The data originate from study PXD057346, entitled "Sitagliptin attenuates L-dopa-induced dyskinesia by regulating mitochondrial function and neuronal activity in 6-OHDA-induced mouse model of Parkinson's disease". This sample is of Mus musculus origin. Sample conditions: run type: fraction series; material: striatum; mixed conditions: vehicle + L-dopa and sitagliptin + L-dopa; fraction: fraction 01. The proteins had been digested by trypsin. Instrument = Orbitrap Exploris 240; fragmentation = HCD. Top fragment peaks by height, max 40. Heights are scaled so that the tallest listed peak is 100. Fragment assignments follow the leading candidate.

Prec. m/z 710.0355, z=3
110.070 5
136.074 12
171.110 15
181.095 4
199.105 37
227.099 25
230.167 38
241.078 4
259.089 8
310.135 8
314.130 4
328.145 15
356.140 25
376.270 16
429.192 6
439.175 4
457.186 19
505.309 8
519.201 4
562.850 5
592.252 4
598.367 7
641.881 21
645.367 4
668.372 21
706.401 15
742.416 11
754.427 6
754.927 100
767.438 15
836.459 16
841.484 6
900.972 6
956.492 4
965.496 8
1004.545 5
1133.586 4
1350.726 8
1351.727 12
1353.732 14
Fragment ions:
  376.27 y1
  505.31 y2
  668.37 y3
  767.44 y4
  562.85 y5²⁺
  598.37 y6²⁺
  641.88 y7²⁺
  706.40 y8²⁺
  754.93 y9²⁺
  836.46 y10²⁺
  900.97 y11²⁺
  965.50 y12²⁺
  199.11 b2
  328.15 b3
  457.19 b4
  956.49 y12-H2O²⁺
  181.10 b2-H2O
  310.14 b3-H2O
  439.18 b4-H2O
  171.11 a2
  429.19 a4
  227.10 int(PE)
  241.08 int(EE-H2O)
  259.09 int(EE)
  314.13 int(PES)
  356.14 int(PEE)
  519.20 int(PEEY)
  645.37 int(ESAK[+229.1629])
  742.42 int(PESAK[+229.1629])
  841.48 int(PESAK[+229.1629]V)
  136.07 immonium Y
  230.17 intact tag
Leading candidate: TPEEYPESAK[+229.1629]VYEK[+229.1629]
Est. probability: 0.99
Also possible: none
Modifications: a TMT 6/10/11-plex tag on K10 and a TMT 6/10/11-plex tag on K14; Molecular formula: C91[13C]8H152N18[15N]2O31; Monoisotopic mass: 2127.1141 Da; Mass error: -13.8 ppm; Explained intensity: 90%; Species: Mus musculus; Observed mass: 2127.085 Da; Order not shown by the fragments: T1-P2